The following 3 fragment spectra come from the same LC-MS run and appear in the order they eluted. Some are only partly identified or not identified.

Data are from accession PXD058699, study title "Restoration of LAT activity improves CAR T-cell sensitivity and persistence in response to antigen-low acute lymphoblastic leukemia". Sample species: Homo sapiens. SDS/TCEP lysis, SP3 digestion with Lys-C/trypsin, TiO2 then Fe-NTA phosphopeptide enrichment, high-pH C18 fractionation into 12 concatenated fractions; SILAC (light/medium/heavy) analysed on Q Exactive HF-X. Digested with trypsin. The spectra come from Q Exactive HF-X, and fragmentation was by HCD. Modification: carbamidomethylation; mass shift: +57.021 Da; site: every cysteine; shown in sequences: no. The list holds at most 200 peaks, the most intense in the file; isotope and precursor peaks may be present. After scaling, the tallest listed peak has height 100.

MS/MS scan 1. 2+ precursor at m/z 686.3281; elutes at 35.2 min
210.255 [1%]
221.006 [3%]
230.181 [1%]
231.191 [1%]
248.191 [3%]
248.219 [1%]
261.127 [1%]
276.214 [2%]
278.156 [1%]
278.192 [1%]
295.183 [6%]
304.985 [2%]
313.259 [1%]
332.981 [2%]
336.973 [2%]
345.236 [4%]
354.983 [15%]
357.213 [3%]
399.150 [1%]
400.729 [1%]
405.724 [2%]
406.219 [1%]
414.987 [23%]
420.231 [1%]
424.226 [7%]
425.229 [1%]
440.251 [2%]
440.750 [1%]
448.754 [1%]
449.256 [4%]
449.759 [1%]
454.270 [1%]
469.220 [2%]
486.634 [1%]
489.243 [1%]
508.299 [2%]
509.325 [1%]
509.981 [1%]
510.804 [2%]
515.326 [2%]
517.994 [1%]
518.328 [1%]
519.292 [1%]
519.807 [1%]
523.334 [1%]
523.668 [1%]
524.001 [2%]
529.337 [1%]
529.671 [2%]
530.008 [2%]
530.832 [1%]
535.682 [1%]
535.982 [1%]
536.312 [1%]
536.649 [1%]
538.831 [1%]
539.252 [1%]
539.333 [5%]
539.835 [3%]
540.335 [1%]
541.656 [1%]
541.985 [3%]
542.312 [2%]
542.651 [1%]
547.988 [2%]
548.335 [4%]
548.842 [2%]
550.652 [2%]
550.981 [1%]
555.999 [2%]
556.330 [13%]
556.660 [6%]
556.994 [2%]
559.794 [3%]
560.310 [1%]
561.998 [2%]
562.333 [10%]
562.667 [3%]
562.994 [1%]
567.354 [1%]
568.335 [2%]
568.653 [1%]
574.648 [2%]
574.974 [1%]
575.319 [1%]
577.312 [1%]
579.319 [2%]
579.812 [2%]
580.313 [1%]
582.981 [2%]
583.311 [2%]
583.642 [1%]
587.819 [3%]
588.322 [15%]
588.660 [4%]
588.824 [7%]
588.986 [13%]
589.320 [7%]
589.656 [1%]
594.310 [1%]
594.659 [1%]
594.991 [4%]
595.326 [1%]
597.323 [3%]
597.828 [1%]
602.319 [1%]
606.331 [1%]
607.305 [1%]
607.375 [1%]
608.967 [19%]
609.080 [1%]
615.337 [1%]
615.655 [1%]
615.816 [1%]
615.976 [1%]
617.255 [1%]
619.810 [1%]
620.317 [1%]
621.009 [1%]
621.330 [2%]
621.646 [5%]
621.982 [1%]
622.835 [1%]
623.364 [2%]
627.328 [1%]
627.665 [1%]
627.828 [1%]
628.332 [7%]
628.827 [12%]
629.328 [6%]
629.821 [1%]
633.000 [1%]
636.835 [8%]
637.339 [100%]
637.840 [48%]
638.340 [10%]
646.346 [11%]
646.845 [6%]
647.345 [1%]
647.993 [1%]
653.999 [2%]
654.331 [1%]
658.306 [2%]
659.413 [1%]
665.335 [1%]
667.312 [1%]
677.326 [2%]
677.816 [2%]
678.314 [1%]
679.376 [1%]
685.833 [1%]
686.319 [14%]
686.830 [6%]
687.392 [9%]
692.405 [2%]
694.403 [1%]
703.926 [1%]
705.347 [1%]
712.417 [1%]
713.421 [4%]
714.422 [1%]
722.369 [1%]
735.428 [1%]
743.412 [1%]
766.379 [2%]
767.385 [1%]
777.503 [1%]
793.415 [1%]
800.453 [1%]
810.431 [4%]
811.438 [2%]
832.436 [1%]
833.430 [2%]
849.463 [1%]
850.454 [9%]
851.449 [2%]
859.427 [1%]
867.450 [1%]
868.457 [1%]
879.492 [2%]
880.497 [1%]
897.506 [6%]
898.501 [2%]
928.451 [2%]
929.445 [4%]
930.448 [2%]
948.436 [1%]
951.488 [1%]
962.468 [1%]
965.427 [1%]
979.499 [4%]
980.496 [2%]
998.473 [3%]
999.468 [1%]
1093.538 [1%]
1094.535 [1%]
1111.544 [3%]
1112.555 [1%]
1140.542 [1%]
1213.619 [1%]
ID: R[+6.0201]IS[+79.9663]YVQDENR[+6.0201] [99%]
Monoisotopic mass: 1370.6383 Da
Precursor error: +2.5 ppm
Cleavages seen: 7 of 9
Observed mass: 1370.642 Da
Labelled peaks: 248.219 a(2), 276.214 b(2), 278.156 y(2)-NH3, 295.183 y(2), 345.236 b(3)-H3PO4, 406.219 y(3)-H2O, 424.226 y(3), 425.229 y(3) isotope, 508.299 b(4)-H3PO4, 539.252 y(4), 637.339 precursor-H3PO4 2+, 637.840 precursor-H3PO4 2+ isotope, 638.340 precursor-H3PO4 2+ 2nd isotope, 667.312 y(5), 677.326 precursor-H2O 2+, 677.816 precursor-NH3 2+, 678.314 precursor-NH3 2+ isotope, 705.347 b(5), 735.428 b(6)-H3PO4, 766.379 y(6), 767.385 y(6) isotope, 850.454 b(7)-H3PO4, 929.445 y(7), 930.448 y(7) isotope, 948.436 b(7), 979.499 b(8)-H3PO4, 980.496 b(8)-H3PO4 isotope, 998.473 y(8)-H3PO4, 1093.538 b(9)-H3PO4, 1094.535 b(9)-H3PO4 isotope, 1111.544 y(9)-H3PO4, 1112.555 y(9)-H3PO4 isotope

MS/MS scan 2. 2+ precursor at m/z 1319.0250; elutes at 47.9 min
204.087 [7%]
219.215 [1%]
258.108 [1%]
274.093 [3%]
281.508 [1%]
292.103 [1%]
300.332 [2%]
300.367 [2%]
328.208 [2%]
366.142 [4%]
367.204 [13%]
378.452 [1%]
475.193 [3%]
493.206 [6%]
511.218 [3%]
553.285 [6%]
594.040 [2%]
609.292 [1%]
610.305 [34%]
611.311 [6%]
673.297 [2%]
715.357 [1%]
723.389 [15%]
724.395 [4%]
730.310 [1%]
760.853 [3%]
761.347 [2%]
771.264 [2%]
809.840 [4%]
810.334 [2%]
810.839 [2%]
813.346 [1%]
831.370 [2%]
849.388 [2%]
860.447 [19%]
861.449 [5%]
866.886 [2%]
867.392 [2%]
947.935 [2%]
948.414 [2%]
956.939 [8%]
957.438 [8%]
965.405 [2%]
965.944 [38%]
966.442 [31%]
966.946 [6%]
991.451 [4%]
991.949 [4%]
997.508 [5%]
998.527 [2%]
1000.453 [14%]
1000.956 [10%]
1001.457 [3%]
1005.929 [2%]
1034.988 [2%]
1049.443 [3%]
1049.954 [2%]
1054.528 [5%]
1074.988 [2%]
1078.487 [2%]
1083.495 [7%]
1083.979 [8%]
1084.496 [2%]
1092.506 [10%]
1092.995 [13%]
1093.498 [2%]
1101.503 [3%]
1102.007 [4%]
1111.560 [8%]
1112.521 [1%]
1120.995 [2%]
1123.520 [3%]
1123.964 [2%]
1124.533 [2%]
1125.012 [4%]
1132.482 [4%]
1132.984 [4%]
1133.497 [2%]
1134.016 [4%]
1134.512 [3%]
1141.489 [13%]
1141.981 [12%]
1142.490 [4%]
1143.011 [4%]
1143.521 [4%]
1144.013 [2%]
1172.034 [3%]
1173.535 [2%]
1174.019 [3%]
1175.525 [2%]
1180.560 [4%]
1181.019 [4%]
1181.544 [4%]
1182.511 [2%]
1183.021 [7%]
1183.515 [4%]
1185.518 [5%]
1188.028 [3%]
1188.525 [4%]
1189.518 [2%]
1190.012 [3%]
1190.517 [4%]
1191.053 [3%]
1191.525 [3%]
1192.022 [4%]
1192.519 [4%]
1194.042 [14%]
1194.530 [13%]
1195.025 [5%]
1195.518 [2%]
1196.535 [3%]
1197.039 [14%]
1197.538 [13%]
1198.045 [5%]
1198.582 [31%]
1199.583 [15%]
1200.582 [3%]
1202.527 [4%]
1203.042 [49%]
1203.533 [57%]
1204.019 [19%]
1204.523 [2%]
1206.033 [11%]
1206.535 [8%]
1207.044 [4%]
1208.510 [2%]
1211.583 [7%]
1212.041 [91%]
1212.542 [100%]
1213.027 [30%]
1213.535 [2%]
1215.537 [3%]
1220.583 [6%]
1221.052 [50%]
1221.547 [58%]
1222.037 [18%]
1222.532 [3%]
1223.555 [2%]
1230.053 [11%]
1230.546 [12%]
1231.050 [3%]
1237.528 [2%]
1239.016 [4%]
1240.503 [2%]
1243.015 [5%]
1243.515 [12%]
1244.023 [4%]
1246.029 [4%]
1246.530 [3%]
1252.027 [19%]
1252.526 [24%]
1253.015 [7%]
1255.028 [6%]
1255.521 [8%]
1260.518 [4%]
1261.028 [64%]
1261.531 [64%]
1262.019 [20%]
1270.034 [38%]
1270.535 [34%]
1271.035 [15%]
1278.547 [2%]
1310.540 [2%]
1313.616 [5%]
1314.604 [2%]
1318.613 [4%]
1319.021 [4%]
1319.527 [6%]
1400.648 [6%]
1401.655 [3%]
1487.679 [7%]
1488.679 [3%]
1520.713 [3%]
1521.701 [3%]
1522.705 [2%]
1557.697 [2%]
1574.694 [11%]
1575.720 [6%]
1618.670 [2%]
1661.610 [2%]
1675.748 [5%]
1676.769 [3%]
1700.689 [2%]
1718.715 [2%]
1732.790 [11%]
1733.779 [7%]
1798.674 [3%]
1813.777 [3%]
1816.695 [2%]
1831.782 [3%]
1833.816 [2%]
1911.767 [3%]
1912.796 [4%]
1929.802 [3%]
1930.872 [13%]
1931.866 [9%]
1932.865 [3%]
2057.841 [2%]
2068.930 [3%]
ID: SS[+79.9663]TPSS[+79.9663]PTGTSSSDSGGHHIGWGER[+6.0201] [35%]; alternatively SST[+79.9663]PSS[+79.9663]PTGTSSSDSGGHHIGWGER[+6.0201] [35%]; alternatively S[+79.9663]STPSS[+79.9663]PTGTSSSDSGGHHIGWGER[+6.0201] [25%]; alternatively SSTPS[+79.9663]S[+79.9663]PTGTSSSDSGGHHIGWGER[+6.0201] [5%]
Observed mass: 2636.035 Da
Labelled peaks, assuming the first: 258.108 b(3)-H3PO4, 367.204 y(3), 553.285 y(4), 610.305 y(5), 611.311 y(5) isotope, 723.389 y(6), 724.395 y(6) isotope, 860.447 y(7), 861.449 y(7) isotope, 866.886 y(17) 2+, 867.392 y(17) 2+ isotope, 956.939 y(19)-H2O 2+, 957.438 y(19)-H2O 2+ isotope, 965.944 y(19) 2+, 966.442 y(19) 2+ isotope, 966.946 y(19) 2+ 2nd isotope, 997.508 y(8), 1000.453 y(20)-H3PO4 2+, 1000.956 y(20)-H3PO4 2+ isotope, 1001.457 y(20)-H3PO4 2+ 2nd isotope, 1049.443 y(20) 2+, 1049.954 y(20) 2+ isotope, 1054.528 y(9), 1092.506 y(22)-H3PO4 2+, 1111.560 y(10), 1132.482 y(22)-H2O 2+, 1132.984 y(22)-H2O 2+ isotope, 1141.489 y(22) 2+, 1141.981 y(22) 2+ isotope, 1142.490 y(22) 2+ 2nd isotope, 1143.011 y(23)-H3PO4 2+, 1143.521 y(23)-H3PO4 2+ isotope, 1144.013 y(23)-H3PO4 2+ 2nd isotope, 1180.560 y(11)-H2O, 1181.544 y(11)-NH3, 1183.021 y(23)-H2O 2+, 1183.515 y(23)-H2O 2+ isotope, 1198.582 y(11), 1199.583 y(11) isotope, 1200.582 y(11) 2nd isotope, 1270.034 precursor-H3PO4 2+, 1270.535 precursor-H3PO4 2+ isotope, 1271.035 precursor-H3PO4 2+ 2nd isotope, 1313.616 y(12), 1319.021 precursor 2+, 1319.527 precursor 2+ isotope, 1400.648 y(13), 1401.655 y(13) isotope, 1487.679 y(14), 1488.679 y(14) isotope, 1557.697 y(15)-NH3, 1574.694 y(15), 1675.748 y(16), 1732.790 y(17), 1733.779 y(17) isotope, 1816.695 b(19)-H3PO4, 1833.816 y(18), 1930.872 y(19), 1931.866 y(19) isotope, 1932.865 y(19) 2nd isotope

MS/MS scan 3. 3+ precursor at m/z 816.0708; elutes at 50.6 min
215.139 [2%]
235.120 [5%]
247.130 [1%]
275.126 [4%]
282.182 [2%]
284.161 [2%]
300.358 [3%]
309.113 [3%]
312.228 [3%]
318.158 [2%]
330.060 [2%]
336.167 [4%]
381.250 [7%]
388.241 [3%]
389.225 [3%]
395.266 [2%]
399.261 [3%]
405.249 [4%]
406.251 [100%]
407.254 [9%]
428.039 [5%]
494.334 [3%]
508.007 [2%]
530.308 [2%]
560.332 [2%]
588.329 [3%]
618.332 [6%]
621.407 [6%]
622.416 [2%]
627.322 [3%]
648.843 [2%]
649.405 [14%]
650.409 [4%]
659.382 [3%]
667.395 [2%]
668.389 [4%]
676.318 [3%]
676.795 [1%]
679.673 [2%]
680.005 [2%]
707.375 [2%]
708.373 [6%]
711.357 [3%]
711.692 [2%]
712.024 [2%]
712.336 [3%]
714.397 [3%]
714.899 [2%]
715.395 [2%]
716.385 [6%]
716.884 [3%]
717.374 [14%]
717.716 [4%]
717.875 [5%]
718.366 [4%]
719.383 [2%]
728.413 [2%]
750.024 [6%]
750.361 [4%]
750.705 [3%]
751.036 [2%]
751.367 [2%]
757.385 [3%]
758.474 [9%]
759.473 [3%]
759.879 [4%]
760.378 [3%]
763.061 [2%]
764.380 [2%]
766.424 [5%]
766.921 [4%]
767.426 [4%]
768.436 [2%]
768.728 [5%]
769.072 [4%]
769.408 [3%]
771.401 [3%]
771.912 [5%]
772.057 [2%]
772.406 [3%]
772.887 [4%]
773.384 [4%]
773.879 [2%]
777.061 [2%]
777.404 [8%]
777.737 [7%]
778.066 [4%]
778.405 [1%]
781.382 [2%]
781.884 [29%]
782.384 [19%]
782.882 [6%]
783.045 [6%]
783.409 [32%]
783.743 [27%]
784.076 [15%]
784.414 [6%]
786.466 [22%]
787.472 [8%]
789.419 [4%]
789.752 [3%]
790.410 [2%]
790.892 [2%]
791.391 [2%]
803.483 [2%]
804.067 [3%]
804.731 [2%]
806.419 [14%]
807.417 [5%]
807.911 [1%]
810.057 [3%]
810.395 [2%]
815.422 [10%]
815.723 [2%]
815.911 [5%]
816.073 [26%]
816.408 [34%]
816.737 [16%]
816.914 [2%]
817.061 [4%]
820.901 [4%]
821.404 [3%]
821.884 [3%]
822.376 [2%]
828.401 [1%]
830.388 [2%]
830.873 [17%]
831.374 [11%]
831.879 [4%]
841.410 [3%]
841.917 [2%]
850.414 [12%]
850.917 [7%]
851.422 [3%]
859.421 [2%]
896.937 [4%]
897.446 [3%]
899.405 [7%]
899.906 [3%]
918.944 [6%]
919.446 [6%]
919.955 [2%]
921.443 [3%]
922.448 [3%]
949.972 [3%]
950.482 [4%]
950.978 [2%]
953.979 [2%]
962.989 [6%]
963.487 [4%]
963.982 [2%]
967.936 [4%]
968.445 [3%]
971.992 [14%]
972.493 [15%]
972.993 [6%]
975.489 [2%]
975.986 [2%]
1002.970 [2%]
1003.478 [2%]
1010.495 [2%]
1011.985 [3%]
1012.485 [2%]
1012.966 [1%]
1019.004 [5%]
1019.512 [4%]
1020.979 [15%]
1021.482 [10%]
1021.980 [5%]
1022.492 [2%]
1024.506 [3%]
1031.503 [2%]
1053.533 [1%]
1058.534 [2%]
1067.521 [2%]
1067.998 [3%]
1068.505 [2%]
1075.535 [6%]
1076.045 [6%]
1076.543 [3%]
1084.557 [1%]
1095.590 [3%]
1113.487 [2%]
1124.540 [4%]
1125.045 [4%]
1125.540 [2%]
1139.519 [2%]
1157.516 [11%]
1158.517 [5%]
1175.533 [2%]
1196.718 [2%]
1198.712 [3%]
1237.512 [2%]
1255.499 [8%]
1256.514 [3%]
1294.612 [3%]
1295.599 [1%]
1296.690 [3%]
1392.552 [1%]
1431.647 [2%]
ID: VVLSLHHPPDR[+6.0201]TS[+79.9663]DSTPDPQR[+6.0201] [65%]; alternatively VVLSLHHPPDR[+6.0201]T[+79.9663]SDSTPDPQR[+6.0201] [35%]
Observed mass: 2445.191 Da
Labelled peaks, assuming the first: 235.120 HP internal, 247.130 HH-CO internal, 275.126 HH internal, 312.228 b(3), 381.250 b(4)-H2O, 388.241 y(3)-H2O, 389.225 y(3)-NH3, 399.261 b(4), 406.251 y(3), 407.254 y(3) isotope, 494.334 b(5)-H2O, 618.332 y(5), 621.407 a(6), 627.322 y(11)-H3PO4 2+, 649.405 b(6), 650.409 b(6) isotope, 676.318 y(11) 2+, 712.336 y(18) 3+, 714.397 b(13)-H3PO4 2+, 714.899 b(13)-H3PO4 2+ isotope, 715.395 b(13)-H3PO4 2+ 2nd isotope, 719.383 y(6), 750.024 y(19) 3+, 750.361 y(19) 3+ isotope, 758.474 a(7), 759.473 a(7) isotope, 771.912 b(14)-H3PO4 2+, 781.884 y(14)-H3PO4 2+, 782.384 y(14)-H3PO4 2+ isotope, 782.882 y(14)-H3PO4 2+ 2nd isotope, 783.045 y(20) 3+, 783.409 precursor-H3PO4 3+, 783.743 precursor-H3PO4 3+ isotope, 784.076 precursor-H3PO4 3+ 2nd isotope, 784.414 precursor-H3PO4 3+ 3rd isotope, 786.466 b(7), 787.472 b(7) isotope, 806.419 y(7), 807.417 y(7) isotope, 810.057 precursor-H2O 3+, 810.395 precursor-H2O 3+ isotope, 816.073 precursor 3+, 816.408 precursor 3+ isotope, 816.737 precursor 3+ 2nd isotope, 820.901 b(14) 2+, 821.404 b(14) 2+ isotope, 821.884 y(14)-H2O 2+, 830.873 y(14) 2+, 831.374 y(14) 2+ isotope, 831.879 y(14) 2+ 2nd isotope, 850.414 y(15)-H3PO4 2+, 850.917 y(15)-H3PO4 2+ isotope, 851.422 y(15)-H3PO4 2+ 2nd isotope, 899.405 y(15) 2+, 899.906 y(15) 2+ isotope, 918.944 y(16)-H3PO4 2+, 919.446 y(16)-H3PO4 2+ isotope, 919.955 y(16)-H3PO4 2+ 2nd isotope, 921.443 y(8), 922.448 y(8) isotope, 967.936 y(16) 2+, 968.445 y(16) 2+ isotope, 971.992 b(18)-H3PO4 2+, 972.493 b(18)-H3PO4 2+ isotope, 972.993 b(18)-H3PO4 2+ 2nd isotope, 975.489 y(17)-H3PO4 2+, 975.986 y(17)-H3PO4 2+ isotope, 1011.985 b(18)-H2O 2+, 1012.485 b(18)-H2O 2+ isotope, 1019.004 y(18)-H3PO4 2+, 1019.512 y(18)-H3PO4 2+ isotope, 1020.979 b(18) 2+, 1021.482 b(18) 2+ isotope, 1021.980 b(18) 2+ 2nd isotope, 1067.998 y(18) 2+, 1068.505 y(18) 2+ isotope, 1075.535 y(19)-H3PO4 2+, 1076.045 y(19)-H3PO4 2+ isotope, 1076.543 y(19)-H3PO4 2+ 2nd isotope, 1084.557 b(20)-H3PO4 2+, 1095.590 b(10), 1124.540 y(19) 2+, 1125.045 y(19) 2+ isotope, 1125.540 y(19) 2+ 2nd isotope